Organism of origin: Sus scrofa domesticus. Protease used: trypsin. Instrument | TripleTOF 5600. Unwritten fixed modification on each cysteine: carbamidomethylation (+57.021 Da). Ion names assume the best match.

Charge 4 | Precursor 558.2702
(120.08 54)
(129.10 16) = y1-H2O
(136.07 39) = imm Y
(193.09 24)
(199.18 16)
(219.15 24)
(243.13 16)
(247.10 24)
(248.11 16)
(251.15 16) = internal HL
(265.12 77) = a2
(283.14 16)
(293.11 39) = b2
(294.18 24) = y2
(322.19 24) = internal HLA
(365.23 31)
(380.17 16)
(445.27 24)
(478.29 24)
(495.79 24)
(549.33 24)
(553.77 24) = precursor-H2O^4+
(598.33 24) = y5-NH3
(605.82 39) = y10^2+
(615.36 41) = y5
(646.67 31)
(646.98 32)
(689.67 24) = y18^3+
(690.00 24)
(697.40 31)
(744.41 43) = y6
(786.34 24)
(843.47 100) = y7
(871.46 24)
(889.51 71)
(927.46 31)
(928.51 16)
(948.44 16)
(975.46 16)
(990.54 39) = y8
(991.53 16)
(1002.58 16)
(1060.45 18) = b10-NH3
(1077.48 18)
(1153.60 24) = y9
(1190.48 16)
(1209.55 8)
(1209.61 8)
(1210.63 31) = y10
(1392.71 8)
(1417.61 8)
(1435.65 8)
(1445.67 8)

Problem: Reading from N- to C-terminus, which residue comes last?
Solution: That is lysine (K).

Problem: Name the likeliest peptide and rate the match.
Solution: YENEKNNGAGYFVEHLAFK (99%)

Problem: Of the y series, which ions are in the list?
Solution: y2, y5, y6, y7, y8, y9, y10 and y18.